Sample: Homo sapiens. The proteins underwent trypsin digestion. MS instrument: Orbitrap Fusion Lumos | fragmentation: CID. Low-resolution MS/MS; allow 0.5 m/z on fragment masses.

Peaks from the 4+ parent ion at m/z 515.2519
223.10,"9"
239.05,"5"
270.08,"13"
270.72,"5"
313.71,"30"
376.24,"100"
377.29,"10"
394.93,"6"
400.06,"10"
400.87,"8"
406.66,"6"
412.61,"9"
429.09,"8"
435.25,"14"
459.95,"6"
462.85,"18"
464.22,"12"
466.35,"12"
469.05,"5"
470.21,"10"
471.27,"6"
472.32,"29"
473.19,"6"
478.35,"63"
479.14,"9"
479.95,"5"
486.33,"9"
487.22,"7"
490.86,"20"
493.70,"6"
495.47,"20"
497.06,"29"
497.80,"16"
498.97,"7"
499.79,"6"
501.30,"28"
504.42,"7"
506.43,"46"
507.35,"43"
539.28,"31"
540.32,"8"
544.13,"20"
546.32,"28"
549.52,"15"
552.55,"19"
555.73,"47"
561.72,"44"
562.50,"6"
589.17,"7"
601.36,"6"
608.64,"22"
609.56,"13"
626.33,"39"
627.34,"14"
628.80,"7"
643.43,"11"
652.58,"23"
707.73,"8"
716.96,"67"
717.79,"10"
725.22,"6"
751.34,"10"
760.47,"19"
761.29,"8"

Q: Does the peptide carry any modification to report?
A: Yes, the peptide is modified: a TMT 6/10/11-plex tag on K5, carbamidomethylation on C7 and a TMT 6/10/11-plex tag on K13.

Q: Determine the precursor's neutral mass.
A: M = (m/z − 1.00728) × 4 = 2056.978 Da.

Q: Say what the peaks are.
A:
mz,ion
376.24,y1+
539.28,y2+
626.33,y3+
313.71,y3++
486.33,y6++
239.05,b2+
464.22,b6++
544.13,b7++
652.58,b9++
716.96,b10++
478.35,b10+++
760.47,b11++
561.72,b12+++
643.43,b9-H2O++
377.29,y1+ 13C
540.32,y2+ 13C
627.34,y3+ 13C

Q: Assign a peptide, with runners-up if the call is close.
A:
1. THESK(tmt)DC(cam)ESESYK(tmt), 99%